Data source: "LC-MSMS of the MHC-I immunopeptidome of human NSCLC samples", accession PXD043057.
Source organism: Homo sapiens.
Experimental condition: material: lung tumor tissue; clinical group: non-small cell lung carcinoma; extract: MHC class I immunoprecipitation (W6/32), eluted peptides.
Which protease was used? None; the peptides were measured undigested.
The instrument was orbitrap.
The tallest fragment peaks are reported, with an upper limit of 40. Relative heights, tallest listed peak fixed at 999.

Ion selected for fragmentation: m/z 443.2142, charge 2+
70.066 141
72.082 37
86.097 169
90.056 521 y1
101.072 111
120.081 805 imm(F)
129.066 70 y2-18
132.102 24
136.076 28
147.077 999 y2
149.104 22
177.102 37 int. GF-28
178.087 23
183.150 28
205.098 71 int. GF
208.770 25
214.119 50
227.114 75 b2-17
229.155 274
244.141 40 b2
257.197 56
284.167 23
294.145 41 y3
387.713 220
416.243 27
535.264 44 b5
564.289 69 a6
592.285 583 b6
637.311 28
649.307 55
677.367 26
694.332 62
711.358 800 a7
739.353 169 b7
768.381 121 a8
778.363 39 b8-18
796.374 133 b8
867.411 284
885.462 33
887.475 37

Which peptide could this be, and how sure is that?
1) SRFSGGFGA [confident]